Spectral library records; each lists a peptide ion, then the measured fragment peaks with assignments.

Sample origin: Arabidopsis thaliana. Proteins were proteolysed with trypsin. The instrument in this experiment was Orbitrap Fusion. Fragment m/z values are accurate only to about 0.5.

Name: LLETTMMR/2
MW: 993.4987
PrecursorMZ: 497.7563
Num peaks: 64
129.12 4
173.23 2
174.07 2
175.08 12 y_1
185.08 2
197.02 2
199.20 44 a_2
200.21 3
201.04 2
215.10 2
227.10 14 b_2
228.10 3
230.20 3
235.26 3
243.11 3
251.04 2
260.36 2
272.08 3
289.11 9 y_2-NH3
306.18 6 y_2
311.08 2
314.17 6
316.34 2
344.45 3
369.27 2
381.45 3
389.05 3
397.34 3
401.27 2
403.35 3
404.32 3
409.46 3
415.18 3
420.20 3 y_3-NH3
423.60 3
424.28 3
427.97 3
431.39 3
432.24 2
437.13 7 y_3
455.29 3
473.99 3
481.10 2
488.30 3
521.25 4 y_4-NH3
522.45 2
538.28 15 y_4
595.44 3
621.39 2
639.29 39 y_5
640.31 12 y_5 iso1
649.46 2
706.46 2
715.33 2
724.36 3
732.39 2
750.34 19 y_6-H2O
751.37 7
768.35 100 y_6
769.37 44 y_6 iso1
863.43 3 y_7-H2O
864.28 2 y_7-H2O iso1
881.44 29 y_7
882.54 13 y_7 iso1
Probability: 99%

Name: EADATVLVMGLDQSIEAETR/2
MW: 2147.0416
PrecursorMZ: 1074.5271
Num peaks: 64
201.09 11 b_2
387.00 11 b_4
405.14 11 y_3
429.28 10
440.28 15
452.23 12
458.17 11 y_4-H2O
470.25 27
476.16 14 y_4
488.28 10 b_5
514.40 16
541.29 13
545.22 13
551.34 16
553.21 11
568.97 19
570.19 12
571.41 22
580.81 11
615.49 11
682.33 13 b_7-H2O
700.28 21 b_7
718.47 10 y_6
744.31 12
775.30 11
777.28 19
778.26 22
779.50 21
780.55 10
781.50 19 y_14^2 or b_8-H2O
806.36 10
810.55 10
844.91 10
863.79 11
875.36 12
882.57 11
911.29 14
932.77 10
933.41 39 y_8
973.95 13
979.25 10
989.33 14
1018.89 10
1048.43 32 y_9
1049.28 12 y_9 iso1
1053.94 12
1056.41 19
1099.45 12
1161.53 12 y_10
1162.63 12
1177.55 11
1202.06 34
1218.54 100 y_11
1219.52 37 y_11 iso1
1249.73 30
1250.77 24
1312.03 12
1335.06 13
1349.58 76 y_12
1350.64 45 y_12 iso1
1359.48 13
1448.69 62 y_13
1449.69 10 y_13 iso1
1561.75 42 y_14
Probability: 99%

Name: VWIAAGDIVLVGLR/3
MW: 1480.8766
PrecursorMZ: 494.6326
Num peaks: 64
127.09 14
157.13 7 y_1-H2O
157.99 7
159.10 6
170.99 16
171.94 9
175.06 12 y_1
185.13 16
213.18 7
244.13 7
258.13 9 a_2
270.22 6 y_2-H2O
285.20 9
286.15 47 b_2
306.21 7
310.38 6
324.24 9
328.29 12
345.21 50 y_3
346.27 6
354.84 6
357.12 8
361.05 7
374.82 7
383.26 8
385.11 8
399.18 14 b_3
399.95 7
401.00 20
407.18 7
408.17 10
409.22 35
410.10 8
414.84 8
425.30 8
427.66 13
428.38 6
431.17 6
442.27 7
444.29 70 y_4
445.31 9 y_4 iso1
450.08 10
453.37 8
467.04 7
470.25 7 b_4
476.29 21
477.24 21
486.29 6
513.44 13
514.83 7
540.41 6
541.33 8 b_5
557.37 100 y_5
558.36 27 y_5 iso1
569.44 7 b_11^2
600.33 7
640.27 6
656.56 43 y_6
713.35 23 b_7
769.52 7 y_7
816.39 14
817.22 21
826.55 17 b_8
827.61 6 b_8 iso1
Probability: 99%

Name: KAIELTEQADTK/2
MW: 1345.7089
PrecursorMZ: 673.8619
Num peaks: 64
129.00 73 y_1-H2O
147.05 14 y_1
200.06 26 b_2
230.15 11 y_2-H2O
248.15 100 y_2
295.20 13 b_3-H2O
296.48 14
313.19 17 b_3
314.27 13
345.20 14 y_3-H2O
363.17 29 y_3
402.96 12
424.18 14 b_4-H2O
425.26 15 b_4-NH3
433.64 14
442.23 17 b_4
482.44 13
517.93 14 y_9^2
527.53 12
528.34 13
543.36 12
544.42 16
545.20 14
555.41 21 b_5
557.22 13
560.26 16
561.31 17
564.69 26
573.54 51
583.39 13
585.95 22
603.67 25
618.57 64
637.46 11
638.45 12 b_6-H2O
641.43 15
655.52 17
656.49 40 b_6
665.20 18
691.35 16 y_6
785.38 19 b_7
786.47 17
787.46 19
791.49 13
792.45 34 y_7
793.46 22 y_7 iso1
851.17 15
904.41 23
905.50 26 y_8
906.48 17 y_8 iso1
913.58 11 b_8
984.43 20 b_9
1016.58 19 y_9-H2O
1033.43 22
1034.50 52 y_9
1035.63 30 y_9 iso1
1099.56 77 b_10
1100.64 34 b_10 iso1
1146.71 24
1147.51 46 y_10
1148.61 31 y_10 iso1
1217.86 12
1218.73 61 y_11
1219.61 20 y_11 iso1
Probability: 99%